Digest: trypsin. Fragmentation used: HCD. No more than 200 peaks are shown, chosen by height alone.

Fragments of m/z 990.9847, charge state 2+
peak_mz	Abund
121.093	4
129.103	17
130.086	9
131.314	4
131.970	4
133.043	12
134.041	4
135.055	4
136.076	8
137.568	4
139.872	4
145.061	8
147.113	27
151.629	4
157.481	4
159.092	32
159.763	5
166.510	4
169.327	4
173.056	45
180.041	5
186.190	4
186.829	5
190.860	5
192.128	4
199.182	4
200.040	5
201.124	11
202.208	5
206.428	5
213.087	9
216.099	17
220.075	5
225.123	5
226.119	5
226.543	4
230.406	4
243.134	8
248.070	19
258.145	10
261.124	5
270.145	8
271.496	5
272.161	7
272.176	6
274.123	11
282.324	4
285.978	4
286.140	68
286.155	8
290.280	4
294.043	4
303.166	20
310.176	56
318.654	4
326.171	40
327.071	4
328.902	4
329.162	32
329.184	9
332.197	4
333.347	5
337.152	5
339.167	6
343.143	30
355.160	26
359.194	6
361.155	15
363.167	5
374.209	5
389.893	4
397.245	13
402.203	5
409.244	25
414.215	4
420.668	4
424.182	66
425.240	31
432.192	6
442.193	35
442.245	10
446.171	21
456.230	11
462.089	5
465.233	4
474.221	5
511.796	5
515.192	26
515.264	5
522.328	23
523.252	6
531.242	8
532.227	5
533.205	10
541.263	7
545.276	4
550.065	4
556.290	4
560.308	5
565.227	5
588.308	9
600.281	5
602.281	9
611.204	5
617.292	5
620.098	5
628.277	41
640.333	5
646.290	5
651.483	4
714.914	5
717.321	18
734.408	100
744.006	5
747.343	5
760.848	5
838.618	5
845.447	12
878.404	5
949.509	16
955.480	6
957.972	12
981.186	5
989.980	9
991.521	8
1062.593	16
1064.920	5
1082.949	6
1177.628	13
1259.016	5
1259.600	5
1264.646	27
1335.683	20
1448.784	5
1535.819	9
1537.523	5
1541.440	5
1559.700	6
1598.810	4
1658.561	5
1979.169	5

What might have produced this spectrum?
[Carbamyl]-ELC[Carbamidomethyl]SLASDLSQPDLVYK
Probability correct: 99%
Other candidates: none in contention

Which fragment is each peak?
129.103 is y1-H2O; 130.086 is y1-NH3; 133.043 is C(cam) immonium; 136.076 is Y immonium; 145.061 is a1; 147.113 is y1; 173.056 is b1; 201.124 is int(SL); 213.087 is int(PD); 216.099 is int(SQ); 220.075 is int(C[Carbamidomethyl]S-CO); 226.119 is int(QP); 248.070 is int(C[Carbamidomethyl]S); 258.145 is a2; 272.161 is int(SLA); 274.123 is int(LC[Carbamidomethyl]); 286.140 is b2; 310.176 is y2; 326.171 is int(PDL); 329.184 is int(LSQ); 343.143 is int(LC[Carbamidomethyl]S-H2O); 359.194 is int(SLAS); 361.155 is int(LC[Carbamidomethyl]S); 409.244 is y3; 425.240 is int(PDLV); 432.192 is int(C[Carbamidomethyl]SLA); 446.171 is b3; 515.192 is b4-H2O; 522.328 is y4; 533.205 is b4; 588.308 is int(PDLVY); 628.277 is b5-H2O; 646.290 is b5; 717.321 is b6; 734.408 is y6; 845.447 is y7-NH3; 949.509 is y8; 1062.593 is y9; 1177.628 is y10; 1264.646 is y11; 1335.683 is y12; 1448.784 is y13; 1535.819 is y14

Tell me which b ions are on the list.
b1, b2, b3, b4, b5 and b6.

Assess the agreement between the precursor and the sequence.
By calculation the m/z is 990.9828, which means an error of +1.9 ppm.